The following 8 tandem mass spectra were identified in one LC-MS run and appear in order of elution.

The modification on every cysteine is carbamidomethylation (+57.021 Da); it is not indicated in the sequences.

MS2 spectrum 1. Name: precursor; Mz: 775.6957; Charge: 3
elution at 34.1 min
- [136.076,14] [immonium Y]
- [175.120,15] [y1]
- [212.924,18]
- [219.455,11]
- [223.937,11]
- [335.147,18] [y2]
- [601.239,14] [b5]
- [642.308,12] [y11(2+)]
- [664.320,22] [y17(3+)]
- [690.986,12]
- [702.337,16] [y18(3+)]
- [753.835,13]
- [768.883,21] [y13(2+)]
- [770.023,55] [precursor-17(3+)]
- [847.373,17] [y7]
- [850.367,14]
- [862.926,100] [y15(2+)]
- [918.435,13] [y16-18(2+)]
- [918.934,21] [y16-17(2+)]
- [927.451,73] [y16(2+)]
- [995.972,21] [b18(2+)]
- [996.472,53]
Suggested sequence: GYNHESTPRPPELPGTQECR (0.90)
PTMs: only the fixed ones | Precursor mass error: +2.1 ppm | Matched intensity: 77% | Residues whose order the peaks leave open: G1-Y2, S6-T7, P8-R9, P10-L13, P14-E18

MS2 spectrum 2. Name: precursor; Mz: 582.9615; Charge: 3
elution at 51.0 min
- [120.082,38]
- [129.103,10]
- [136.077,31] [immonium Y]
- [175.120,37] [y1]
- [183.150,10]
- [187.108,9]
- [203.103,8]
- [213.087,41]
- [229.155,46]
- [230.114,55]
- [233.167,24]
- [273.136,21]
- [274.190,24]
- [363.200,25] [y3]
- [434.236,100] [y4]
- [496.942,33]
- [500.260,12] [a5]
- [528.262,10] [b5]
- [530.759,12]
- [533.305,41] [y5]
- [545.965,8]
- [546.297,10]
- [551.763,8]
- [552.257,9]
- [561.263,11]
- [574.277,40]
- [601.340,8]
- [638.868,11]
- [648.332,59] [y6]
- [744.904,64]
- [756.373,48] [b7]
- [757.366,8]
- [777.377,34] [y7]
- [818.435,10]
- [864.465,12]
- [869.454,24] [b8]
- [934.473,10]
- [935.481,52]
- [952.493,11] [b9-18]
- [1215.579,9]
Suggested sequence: AGVHYLDLTEDVASTR (0.99)
PTMs: none | Precursor mass error: +2.4 ppm | Matched intensity: 42% | Residues whose order the peaks leave open: A1-Y5, L6-D7, S14-T15

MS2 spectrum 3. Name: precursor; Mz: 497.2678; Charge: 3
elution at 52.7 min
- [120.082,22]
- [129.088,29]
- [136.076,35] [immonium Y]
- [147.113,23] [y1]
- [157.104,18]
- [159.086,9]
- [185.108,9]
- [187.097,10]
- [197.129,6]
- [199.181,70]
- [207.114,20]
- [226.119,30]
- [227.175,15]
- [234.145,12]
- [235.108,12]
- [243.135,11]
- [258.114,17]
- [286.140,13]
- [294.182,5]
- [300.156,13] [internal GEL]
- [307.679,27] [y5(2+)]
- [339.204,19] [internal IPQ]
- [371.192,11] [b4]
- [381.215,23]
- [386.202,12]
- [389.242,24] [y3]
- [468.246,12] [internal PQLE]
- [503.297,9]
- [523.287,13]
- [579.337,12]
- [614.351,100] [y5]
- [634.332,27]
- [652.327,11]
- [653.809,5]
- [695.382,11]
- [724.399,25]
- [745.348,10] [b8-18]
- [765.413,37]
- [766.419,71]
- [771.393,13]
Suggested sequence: AGELAYGTIPQLEK (0.90)
PTMs: none | Precursor mass error: -0.6 ppm | Matched intensity: 32% | Residues whose order the peaks leave open: A1-L4, A5-I9, P10-Q11, L12-E13
Apparently also in the isolation window: LVRPEELEAAFSK (3+), giving 234.145 [y2] | 381.215 [y3] | 523.287 [y5] | 652.327 [y6] | 724.399 [b6] | 765.413 [y7]

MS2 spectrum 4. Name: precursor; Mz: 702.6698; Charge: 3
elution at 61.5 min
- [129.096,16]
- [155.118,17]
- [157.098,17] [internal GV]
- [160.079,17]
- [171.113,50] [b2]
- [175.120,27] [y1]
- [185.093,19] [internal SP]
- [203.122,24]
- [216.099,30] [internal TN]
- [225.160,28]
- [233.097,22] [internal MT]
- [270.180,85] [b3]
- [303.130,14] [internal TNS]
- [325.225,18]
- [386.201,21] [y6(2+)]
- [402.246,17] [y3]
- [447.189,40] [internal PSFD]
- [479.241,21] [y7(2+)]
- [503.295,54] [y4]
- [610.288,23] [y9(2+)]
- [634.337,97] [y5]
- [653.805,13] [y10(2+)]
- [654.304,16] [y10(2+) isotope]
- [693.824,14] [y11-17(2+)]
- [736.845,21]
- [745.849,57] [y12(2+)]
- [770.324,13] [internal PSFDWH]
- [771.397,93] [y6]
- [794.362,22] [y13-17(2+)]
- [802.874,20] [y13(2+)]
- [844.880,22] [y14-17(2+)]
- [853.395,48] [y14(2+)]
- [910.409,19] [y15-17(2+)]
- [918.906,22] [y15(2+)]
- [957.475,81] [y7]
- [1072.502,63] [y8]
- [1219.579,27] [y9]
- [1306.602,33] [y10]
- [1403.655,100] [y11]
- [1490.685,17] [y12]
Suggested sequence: LGVMTNSPSFDWHMTNLR (0.99)
PTMs: none | Precursor mass error: +2.5 ppm | Matched intensity: 90% | Residues whose order the peaks leave open: L1-G2, N16-L17

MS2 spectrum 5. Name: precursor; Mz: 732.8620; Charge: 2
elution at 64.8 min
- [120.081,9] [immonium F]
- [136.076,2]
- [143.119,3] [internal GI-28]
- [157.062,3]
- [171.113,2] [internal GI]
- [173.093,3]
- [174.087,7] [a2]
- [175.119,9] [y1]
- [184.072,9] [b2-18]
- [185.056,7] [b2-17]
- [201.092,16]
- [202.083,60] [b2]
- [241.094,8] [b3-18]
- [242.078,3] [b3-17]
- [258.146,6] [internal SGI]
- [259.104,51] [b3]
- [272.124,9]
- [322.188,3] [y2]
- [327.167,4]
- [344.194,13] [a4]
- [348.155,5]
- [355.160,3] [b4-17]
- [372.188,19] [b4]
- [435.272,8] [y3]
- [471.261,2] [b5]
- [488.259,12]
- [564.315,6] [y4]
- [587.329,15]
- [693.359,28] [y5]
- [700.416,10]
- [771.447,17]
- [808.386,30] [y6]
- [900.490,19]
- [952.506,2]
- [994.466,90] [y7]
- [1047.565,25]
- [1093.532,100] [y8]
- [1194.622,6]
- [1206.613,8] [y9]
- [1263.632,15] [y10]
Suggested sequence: NSGIVWDEEIFR (0.99)
PTMs: none | Precursor mass error: +3.4 ppm | Matched intensity: 77% | Residues whose order the peaks leave open: N1-S2

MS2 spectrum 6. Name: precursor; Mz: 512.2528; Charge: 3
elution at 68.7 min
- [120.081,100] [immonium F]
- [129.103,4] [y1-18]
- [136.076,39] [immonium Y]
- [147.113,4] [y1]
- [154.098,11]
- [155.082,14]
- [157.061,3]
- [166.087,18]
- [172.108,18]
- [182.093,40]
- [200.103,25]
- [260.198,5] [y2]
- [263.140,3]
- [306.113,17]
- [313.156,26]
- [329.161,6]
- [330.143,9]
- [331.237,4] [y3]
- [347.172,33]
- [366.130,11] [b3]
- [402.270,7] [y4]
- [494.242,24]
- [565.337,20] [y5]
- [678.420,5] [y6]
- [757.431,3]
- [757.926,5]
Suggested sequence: SDYFTDQLYAALK (0.99)
PTMs: none | Precursor mass error: +0.9 ppm | Matched intensity: 44% | Residues whose order the peaks leave open: S1-Y3, F4-Q7

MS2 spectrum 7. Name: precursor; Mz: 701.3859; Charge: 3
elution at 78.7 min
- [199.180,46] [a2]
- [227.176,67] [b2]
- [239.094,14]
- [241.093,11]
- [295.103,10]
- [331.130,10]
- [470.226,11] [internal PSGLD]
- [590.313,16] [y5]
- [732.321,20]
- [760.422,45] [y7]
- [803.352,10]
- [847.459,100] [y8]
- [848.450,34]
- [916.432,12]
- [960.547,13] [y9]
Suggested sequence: LLIPSGLDFDAISGLSNELK (0.90)
PTMs: none | Precursor mass error: +2.5 ppm | Matched intensity: 71% | Residues whose order the peaks leave open: I3-A11, G14-L15, S16-K20

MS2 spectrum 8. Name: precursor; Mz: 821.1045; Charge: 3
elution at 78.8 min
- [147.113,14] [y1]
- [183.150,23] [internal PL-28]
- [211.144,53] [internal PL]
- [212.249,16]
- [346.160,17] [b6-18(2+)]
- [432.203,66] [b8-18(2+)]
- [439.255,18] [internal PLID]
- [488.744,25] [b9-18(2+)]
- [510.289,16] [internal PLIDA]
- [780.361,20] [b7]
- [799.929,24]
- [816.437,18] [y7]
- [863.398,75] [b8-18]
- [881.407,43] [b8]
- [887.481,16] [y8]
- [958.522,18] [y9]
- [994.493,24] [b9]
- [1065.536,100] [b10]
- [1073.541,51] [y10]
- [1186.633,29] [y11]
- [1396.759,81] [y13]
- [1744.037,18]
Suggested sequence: HNLDTQATLAPLIDAAEQIAEVK (0.90)
PTMs: none | Precursor mass error: +2.3 ppm | Matched intensity: 92% | Residues whose order the peaks leave open: H1-A7, P11-L12, E17-V22

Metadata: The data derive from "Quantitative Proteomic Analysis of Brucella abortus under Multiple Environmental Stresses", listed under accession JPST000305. The sample was obtained from Brucella abortus. Brucella abortus was exposed for 3 h to seven single stresses (serum, nutrient starvation, acid/heat/salt/osmotic, peroxide/nitric oxide, oxygen deficiency, iron limitation, polymyxin B) and a combined multi-stress, then compared with a control grown in tryptic soy broth. Label-free proteomics quantified the proteome changes, with two biological and two technical replicates per condition. Experimental condition: strain: 104-M; material: cells. The digestion used trypsin. Spectra were acquired on Q Exactive.